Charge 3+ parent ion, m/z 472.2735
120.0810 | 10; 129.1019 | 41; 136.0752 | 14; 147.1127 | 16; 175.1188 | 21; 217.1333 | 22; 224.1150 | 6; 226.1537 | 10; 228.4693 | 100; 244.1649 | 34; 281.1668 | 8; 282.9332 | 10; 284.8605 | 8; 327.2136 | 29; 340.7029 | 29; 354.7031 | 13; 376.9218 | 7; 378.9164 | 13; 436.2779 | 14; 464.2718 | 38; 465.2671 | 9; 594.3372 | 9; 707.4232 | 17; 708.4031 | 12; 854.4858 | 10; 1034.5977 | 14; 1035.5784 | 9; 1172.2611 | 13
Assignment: GLRHPFIVNHPK
Match probability: 99%
Next best: none found
Modifications: none | Elemental formula: C66H103N21O14 | Monoisotopic mass: 1413.7993 Da | Explained intensity: 51% | Cleavages seen: 8 of 11 | Protein match: Double-stranded RNA-specific adenosine deaminase (ADAR, P55265) | Position in protein: 1094-1105 | Neutral mass: 1413.799 Da
What each peak is: immonium F at 120.0810, y1-H2O+ at 129.1019, y1+ at 147.1127, y2-H2O+ at 226.1537, y2+ at 244.1649, b5++ at 281.1668, b3+ at 327.2136, b6++ at 354.7031, a4+ at 436.2779, b4+ at 464.2718, y5+ at 594.3372, y6+ at 707.4232, b6+ at 708.4031, y7+ at 854.4858, b9+ at 1034.5977

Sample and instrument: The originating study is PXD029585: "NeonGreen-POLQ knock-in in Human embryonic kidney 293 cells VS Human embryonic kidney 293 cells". The biological material was derived from Homo sapiens. Recorded for this sample: strain: HEK-293T; material: nuclear extract; extract: mNeonGreen-Trap immunoprecipitation. The digesting enzyme was trypsin. Mass spectrometer Orbitrap Exploris 480, fragmentation HCD.